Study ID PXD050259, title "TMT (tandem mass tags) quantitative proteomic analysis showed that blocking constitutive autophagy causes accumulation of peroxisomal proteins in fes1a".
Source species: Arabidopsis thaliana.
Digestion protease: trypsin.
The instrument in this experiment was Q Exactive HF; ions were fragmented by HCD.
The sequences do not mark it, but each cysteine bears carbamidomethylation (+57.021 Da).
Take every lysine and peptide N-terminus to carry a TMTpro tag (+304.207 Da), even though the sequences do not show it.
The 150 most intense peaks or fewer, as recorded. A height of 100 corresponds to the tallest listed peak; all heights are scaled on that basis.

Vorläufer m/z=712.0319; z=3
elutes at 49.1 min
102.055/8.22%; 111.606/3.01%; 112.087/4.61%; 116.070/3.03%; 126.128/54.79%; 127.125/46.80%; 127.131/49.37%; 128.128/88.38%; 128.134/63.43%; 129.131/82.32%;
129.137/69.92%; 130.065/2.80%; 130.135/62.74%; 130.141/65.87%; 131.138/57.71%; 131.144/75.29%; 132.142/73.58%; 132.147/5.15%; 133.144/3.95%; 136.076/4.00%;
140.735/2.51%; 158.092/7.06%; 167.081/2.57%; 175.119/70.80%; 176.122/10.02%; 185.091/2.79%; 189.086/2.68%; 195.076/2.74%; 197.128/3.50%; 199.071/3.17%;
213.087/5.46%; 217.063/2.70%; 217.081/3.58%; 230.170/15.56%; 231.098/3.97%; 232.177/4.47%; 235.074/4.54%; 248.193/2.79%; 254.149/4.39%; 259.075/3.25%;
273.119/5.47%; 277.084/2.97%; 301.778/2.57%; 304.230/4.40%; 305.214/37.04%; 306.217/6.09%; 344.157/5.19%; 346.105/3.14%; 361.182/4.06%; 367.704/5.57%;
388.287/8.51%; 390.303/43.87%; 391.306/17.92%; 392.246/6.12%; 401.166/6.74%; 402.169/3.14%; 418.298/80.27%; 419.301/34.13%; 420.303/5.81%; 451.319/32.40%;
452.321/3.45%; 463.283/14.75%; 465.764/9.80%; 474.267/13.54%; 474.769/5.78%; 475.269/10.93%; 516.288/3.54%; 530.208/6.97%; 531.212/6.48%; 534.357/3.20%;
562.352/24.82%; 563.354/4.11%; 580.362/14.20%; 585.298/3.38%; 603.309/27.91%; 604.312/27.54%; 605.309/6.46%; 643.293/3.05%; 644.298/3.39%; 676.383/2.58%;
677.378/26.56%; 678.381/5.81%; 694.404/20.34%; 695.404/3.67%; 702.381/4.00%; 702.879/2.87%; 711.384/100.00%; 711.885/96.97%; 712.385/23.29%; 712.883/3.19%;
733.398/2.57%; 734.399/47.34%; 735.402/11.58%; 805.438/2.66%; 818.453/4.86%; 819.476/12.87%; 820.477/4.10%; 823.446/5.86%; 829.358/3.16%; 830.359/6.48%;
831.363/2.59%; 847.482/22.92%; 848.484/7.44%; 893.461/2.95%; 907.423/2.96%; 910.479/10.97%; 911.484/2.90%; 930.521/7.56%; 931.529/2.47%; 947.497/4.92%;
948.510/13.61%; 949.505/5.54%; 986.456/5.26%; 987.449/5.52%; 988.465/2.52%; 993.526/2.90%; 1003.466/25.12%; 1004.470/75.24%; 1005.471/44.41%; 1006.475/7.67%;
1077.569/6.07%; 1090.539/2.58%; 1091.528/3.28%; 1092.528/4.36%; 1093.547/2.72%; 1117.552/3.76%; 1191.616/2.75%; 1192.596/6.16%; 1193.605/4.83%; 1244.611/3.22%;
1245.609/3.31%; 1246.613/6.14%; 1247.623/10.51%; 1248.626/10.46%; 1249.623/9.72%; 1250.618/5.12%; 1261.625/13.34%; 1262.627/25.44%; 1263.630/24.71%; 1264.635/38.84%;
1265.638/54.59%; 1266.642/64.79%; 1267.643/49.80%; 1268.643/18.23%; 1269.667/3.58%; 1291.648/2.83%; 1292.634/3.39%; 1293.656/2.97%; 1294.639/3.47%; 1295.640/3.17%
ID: SAVDGLTEM[Oxidation]SENEK 0.99
Elemental formula: C76[13C]14H150N18[15N]4O34S
Precursor error: -0.8 ppm
Explained intensity: 45%
Backbone bonds with an ion: 12 of 13
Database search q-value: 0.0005
Neutral mass: 2133.074 Da
Peak assignments: 102.055 imm(E), 126.128 reporter, 127.125 reporter, 127.131 reporter, 128.128 reporter, 128.134 reporter, 129.131 reporter, 129.137 reporter, 130.135 reporter, 130.141 reporter, 131.138 reporter, 131.144 reporter, 132.142 reporter, 132.147 reporter, 133.144 reporter, 305.214 whole tag, 306.217 whole tag isotope, 392.246 b1+, 451.319 y1+, 452.321 y1+ isotope, 463.283 b2+, 534.357 a3+, 562.352 b3+, 563.354 b3+ isotope, 580.362 y2+, 677.378 b4+, 678.381 b4+ isotope, 694.404 y3+, 695.404 y3+ isotope, 734.399 b5+, 735.402 b5+ isotope, 805.438 y4-H2O+, 823.446 y4+, 847.482 b6+, 848.484 b6+ isotope, 910.479 y5+, 911.484 y5+ isotope, 930.521 b7-H2O+, 931.529 b7-H2O+ isotope, 1077.569 b8+